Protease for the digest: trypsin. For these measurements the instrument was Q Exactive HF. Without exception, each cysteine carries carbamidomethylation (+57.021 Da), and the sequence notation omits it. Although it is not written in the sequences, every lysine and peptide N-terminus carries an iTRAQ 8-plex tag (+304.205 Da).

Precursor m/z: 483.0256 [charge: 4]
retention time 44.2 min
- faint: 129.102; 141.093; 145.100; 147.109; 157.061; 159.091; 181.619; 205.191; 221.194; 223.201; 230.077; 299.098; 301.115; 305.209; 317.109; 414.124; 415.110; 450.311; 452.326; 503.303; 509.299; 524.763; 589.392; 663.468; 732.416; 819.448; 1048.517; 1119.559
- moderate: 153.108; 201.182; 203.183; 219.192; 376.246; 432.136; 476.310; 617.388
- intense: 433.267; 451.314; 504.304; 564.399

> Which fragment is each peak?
{"230.077": "int ND", "299.098": "int N[Deamidated]SN-H2O", "301.115": "int NDA", "305.209": "cleaved tag", "317.109": "int N[Deamidated]SN", "376.246": "b1", "432.136": "int N[Deamidated]SND", "433.267": "b2", "451.314": "y1", "476.310": "a3", "504.304": "b3", "564.399": "y2", "589.392": "a4", "617.388": "b4", "663.468": "y3", "732.416": "b5", "819.448": "b6", "1048.517": "b8", "1119.559": "b9"}

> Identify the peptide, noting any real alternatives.
AGALN[Deamidated]SNDAFVLK
Confidence in the match: firm, 98%

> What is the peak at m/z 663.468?
m/z 663.468, ion y3, the last 3 residues (VLK), charge 1+.

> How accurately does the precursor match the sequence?
By calculation the m/z is 483.0280, which means an error of -4.9 ppm.

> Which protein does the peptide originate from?
Gelsolin (GSN, Q3SX14, Bos taurus), residues 534 to 546 (other genes whose proteins hold it: 5).

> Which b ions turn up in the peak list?
b1, b2, b3, b4, b5, b6, b8 and b9.